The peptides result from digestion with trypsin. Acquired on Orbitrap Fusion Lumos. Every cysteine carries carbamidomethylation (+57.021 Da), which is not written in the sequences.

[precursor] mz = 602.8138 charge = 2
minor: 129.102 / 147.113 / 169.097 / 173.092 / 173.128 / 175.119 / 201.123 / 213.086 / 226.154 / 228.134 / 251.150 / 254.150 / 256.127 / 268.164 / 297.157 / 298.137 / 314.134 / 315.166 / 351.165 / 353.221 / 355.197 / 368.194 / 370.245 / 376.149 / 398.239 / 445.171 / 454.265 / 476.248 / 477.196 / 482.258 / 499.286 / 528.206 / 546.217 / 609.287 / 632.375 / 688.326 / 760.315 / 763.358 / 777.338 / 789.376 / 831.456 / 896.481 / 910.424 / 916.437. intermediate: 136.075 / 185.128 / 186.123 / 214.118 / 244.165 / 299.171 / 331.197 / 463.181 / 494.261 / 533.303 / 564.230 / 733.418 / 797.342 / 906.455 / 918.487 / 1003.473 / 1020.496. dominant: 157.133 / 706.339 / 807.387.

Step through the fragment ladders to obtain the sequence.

From precursor m/z 602.8138 and charge 2+, the neutral mass comes to 1203.613 Da.

Reading from the C-terminal end, the y series starts at water plus a proton (19.018):
y1 147.113: +128.095 = K
y2 244.165: +97.052 = P
y3 331.197: +87.032 = S
y4 494.261: +163.064 = Y
y5 609.287: +115.026 = D
y6 706.339: +97.052 = P
y7 807.387: +101.048 = T
y8 906.455: +99.068 = V
y9 1020.496: +114.041 = N
Delta mass, final y ion to intact peptide (MH+): 184.12 = a mass that would fit A + L/I

Here is the b series, read from the N-terminus and starting from a proton (1.007):
b2 185.128: +184.121 = a mass that would fit A + L/I
b3 299.171: +114.043 = N
b4 398.239: +99.068 = V
b5 499.286: +101.047 = T

What the steps support is (184.121 Da)NVTPDYSPK; they leave the rest open.

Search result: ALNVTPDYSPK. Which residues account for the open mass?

184.121 Da is AL, whose residues add up to 184.121.
Total: 1203.614 Da calculated, 1203.613 Da from the precursor.

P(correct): 99%
Labelled peaks:
129.102	y1-H2O
136.075	imm(Y)
147.113	y1
157.133	a2
173.128	internal-VT-CO
185.128	b2
186.123	internal-NV-CO
201.123	internal-VT
213.086	internal-PD
214.118	internal-NV
226.154	y2-H2O
228.134	internal-LN
244.165	y2
297.157	internal-NVT-H2O
299.171	b3
314.134	internal-TPD
315.166	internal-NVT
331.197	y3
370.245	a4
376.149	internal-PDY
398.239	b4
463.181	internal-PDYS
476.248	y4-H2O
477.196	internal-TPDY
482.258	b5-NH3
494.261	y4
499.286	b5
609.287	y5
688.326	y6-H2O
706.339	y6
789.376	y7-H2O
807.387	y7
906.455	y8
1003.473	y9-NH3
1020.496	y9